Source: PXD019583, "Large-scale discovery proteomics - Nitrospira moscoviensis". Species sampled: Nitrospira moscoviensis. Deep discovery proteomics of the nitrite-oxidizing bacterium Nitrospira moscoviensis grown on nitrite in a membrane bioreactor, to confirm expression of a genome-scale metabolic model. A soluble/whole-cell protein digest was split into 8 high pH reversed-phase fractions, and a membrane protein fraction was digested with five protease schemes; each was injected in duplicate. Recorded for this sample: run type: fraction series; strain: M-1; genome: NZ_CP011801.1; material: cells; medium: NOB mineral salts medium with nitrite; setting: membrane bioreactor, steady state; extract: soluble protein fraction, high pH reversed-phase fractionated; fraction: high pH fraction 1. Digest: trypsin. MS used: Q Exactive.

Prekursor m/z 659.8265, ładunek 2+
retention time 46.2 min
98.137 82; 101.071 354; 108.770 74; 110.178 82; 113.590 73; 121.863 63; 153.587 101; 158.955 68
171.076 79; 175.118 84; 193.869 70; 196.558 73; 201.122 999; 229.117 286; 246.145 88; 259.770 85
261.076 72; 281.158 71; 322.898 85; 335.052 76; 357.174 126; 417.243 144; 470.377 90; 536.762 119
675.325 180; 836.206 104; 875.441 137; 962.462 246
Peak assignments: y4 = 417.243 | y6 +EE = 675.325 | y8 +TV = 875.441 | b2 +DL = 229.117 | b3 +Q = 357.174 | y10-H2O^2 = 536.762 | a2 = 201.122 | immonium Q = 101.071
Top candidate: DLQSTVEEAQAK (fairly confident, 90%)
Modified residues: none | Elemental formula: C54H91N15O23 | Theoretical neutral mass: 1317.6412 Da | Error: -2.1 ppm | Explained intensity: 57% | Backbone bonds with an ion: 5 of 11 | From protein: Putative Heavy metal efflux pump, CzcA family, Acriflavine resistance protein B (NITMOv2_2410, A0A0K2GCY9) | Protein positions: 819-830 | Measured neutral mass: 1317.638 Da | Order not shown by the fragments: D1-L2, T5-V6, A9-K12